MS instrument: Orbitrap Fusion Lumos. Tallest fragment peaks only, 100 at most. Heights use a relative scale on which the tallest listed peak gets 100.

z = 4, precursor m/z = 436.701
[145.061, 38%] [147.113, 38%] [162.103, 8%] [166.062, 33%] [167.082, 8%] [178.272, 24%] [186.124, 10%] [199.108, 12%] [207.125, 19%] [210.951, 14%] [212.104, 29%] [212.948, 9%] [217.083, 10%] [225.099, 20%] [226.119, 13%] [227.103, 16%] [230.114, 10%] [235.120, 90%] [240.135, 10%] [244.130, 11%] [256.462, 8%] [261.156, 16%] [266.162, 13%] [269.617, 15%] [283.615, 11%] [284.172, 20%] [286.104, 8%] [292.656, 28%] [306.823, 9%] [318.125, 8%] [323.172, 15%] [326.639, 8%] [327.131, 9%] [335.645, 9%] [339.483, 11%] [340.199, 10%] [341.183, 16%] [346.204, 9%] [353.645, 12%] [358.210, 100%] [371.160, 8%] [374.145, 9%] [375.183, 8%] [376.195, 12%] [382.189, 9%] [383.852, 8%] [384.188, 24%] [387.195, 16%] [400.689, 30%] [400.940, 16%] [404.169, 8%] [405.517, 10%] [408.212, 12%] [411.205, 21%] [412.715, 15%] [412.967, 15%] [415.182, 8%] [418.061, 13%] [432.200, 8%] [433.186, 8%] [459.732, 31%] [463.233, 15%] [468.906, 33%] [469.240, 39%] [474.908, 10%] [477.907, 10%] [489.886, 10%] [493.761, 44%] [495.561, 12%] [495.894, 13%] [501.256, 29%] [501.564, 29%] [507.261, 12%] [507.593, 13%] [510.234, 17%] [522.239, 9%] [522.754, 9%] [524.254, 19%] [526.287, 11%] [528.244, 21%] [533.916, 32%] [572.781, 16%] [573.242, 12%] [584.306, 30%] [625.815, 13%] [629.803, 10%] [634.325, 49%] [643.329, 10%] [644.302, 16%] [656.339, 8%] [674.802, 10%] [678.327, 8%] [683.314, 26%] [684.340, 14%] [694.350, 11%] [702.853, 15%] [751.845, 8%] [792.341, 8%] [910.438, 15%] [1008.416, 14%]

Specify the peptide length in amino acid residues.
16 residues in total.

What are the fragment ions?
{"y1": 147.113, "y2": 261.156, "y3": 358.210, "y4++": 244.130, "y5": 584.306, "y5++": 292.656, "y10+++": 383.852, "y12++": 683.314, "y13++": 751.845, "y13+++": 501.564, "y14+++": 533.916, "y14++++": 400.689, "b2": 145.061, "b7++": 326.639, "y3-H2O": 340.199, "y3-NH3": 341.183, "y4-H2O": 469.240, "y10-H3PO4++": 526.287, "y12-H3PO4++": 634.325, "y12-NH3++": 674.802, "y13-H3PO4++": 702.853, "precursor-H2O++++": 432.200, "y14++++ M+1": 400.940}

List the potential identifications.
#1 GSPHSEGGKRS[+79.9663]PEPNK | 95%